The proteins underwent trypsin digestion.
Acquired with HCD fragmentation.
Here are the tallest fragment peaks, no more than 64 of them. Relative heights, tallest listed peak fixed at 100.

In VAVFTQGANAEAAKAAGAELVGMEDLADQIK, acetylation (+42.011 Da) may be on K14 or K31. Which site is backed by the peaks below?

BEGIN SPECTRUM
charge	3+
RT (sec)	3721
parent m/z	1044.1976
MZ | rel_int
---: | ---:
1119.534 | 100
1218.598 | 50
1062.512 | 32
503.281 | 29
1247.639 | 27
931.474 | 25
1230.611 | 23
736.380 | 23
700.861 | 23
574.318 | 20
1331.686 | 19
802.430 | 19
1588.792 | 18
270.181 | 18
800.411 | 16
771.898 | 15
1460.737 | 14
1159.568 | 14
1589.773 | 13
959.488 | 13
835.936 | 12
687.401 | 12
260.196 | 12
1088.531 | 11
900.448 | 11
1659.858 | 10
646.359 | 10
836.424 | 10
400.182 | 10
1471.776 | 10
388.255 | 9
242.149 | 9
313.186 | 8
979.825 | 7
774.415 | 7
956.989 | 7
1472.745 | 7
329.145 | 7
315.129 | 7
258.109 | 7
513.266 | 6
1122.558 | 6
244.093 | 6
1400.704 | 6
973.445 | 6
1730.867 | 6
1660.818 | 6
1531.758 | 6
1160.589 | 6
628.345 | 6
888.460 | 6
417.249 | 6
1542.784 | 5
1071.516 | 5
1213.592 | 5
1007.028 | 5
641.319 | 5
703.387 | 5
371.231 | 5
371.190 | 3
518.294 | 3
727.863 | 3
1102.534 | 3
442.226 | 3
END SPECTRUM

Agreement with y9 at 1062.512, y10 at 1119.534 and y11 at 1218.598 is found for K14 but not for K31. It sits on K14: VAVFTQGANAEAAK(ac)AAGAELVGMEDLADQIK.

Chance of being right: 90%
Assigned peaks: 242.15 -> AK(ac) internal | 244.09 -> DQ internal | 258.11 -> GAE internal | 260.20 -> y2 | 270.18 -> b3 | 313.19 -> AAK(ac) internal | 315.13 -> NAE internal | 329.15 -> AGAE internal | 371.19 -> GAEL internal | 371.23 -> y3-NH3 | 388.26 -> y3 | 417.25 -> b4 | 442.23 -> EAAK(ac) internal | 503.28 -> y4 | 518.29 -> b5 | 574.32 -> y5 | 628.35 -> b6-H2O | 646.36 -> b6 | 687.40 -> y6 | 700.86 -> b14++ | 703.39 -> b7 | 727.86 -> b15-NH3++ | 736.38 -> b15++ | 771.90 -> b16++ | 774.42 -> b8 | 800.41 -> b17++ | 802.43 -> y7 | 835.94 -> b18++ | 888.46 -> b9 | 900.45 -> b19++ | 931.47 -> y8 | 956.99 -> b20++ | 959.49 -> b10 | 1062.51 -> y9 | 1071.52 -> b11-NH3 | 1088.53 -> b11 | 1119.53 -> y10 | 1159.57 -> b12 | 1213.59 -> b13-NH3 | 1218.60 -> y11 | 1230.61 -> b13 | 1331.69 -> y12 | 1400.70 -> b14 | 1460.74 -> y13 | 1531.76 -> y14 | 1542.78 -> b16 | 1588.79 -> y15 | 1730.87 -> y17